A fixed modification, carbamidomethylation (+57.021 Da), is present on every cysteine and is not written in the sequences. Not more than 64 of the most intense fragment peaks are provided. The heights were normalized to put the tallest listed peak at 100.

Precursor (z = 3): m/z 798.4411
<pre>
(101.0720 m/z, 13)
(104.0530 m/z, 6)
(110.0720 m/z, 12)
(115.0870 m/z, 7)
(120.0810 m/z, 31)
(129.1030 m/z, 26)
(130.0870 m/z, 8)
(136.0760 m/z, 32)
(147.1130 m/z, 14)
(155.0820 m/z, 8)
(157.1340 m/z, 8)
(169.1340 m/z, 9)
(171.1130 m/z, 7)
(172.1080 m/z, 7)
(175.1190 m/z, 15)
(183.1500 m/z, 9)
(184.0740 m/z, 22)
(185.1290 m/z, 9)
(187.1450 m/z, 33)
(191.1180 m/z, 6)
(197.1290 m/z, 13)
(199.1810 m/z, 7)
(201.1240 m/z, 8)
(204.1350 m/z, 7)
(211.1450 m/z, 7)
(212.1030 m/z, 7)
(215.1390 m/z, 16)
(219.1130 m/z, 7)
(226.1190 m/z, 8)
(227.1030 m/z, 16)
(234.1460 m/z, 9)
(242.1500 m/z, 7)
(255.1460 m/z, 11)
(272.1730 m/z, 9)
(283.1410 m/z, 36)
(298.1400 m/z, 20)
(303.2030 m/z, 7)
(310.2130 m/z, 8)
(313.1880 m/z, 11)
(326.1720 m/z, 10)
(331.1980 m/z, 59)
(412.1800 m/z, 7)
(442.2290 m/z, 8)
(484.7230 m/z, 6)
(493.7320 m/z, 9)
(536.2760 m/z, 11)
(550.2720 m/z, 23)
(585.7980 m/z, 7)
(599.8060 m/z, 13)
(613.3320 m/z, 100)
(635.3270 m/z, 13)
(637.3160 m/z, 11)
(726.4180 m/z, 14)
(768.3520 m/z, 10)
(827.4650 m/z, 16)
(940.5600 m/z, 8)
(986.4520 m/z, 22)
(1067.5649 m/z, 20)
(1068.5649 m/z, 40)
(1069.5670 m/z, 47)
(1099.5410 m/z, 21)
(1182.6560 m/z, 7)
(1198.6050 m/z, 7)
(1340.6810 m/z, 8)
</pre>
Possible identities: {"AFMLNHGSQLVAALLTIPGQPSK": "secure"}
Formula: C108H177N29O30S
Mass error: +3.2 ppm
Explained intensity: 63%
Bonds covered: 12 of 22
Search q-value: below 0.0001
Protein match: Nucleolar protein 9 (nop9, Q7S5H0)
Peaks accounted for:
imm(Q): 101.0720
imm(M): 104.0530
imm(H): 110.0720
imm(F): 120.0810
y1-H2O: 129.1030
y1-NH3: 130.0870
y1: 147.1130
int(PG): 155.0820
int(AL-CO): 157.1340
int(VA): 171.1130
int(IP-CO): 183.1500
int(AL): 185.1290
int(LT-CO): 187.1450
a2: 191.1180
int(LT-H2O): 197.1290
int(IP): 211.1450
int(LT): 215.1390
b2: 219.1130
int(QP): 226.1190
y2: 234.1460
int(QL): 242.1500
int(PGQ): 283.1410
y3-H2O: 313.1880
y3: 331.1980
y4-NH3: 442.2290
b9-H2O^2: 484.7230
b9^2: 493.7320
b10^2: 550.2720
b11^2: 599.8060
y6: 613.3320
b12^2: 635.3270
y7: 726.4180
y8: 827.4650
b9: 986.4520
b10: 1099.5410
b11: 1198.6050
b13: 1340.6810

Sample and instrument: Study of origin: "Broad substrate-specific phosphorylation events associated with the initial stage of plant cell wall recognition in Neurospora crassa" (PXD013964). This sample is of Neurospora crassa origin. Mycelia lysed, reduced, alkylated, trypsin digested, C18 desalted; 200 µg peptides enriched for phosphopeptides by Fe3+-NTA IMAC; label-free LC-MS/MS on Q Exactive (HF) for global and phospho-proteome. Peptides were generated by digestion with trypsin.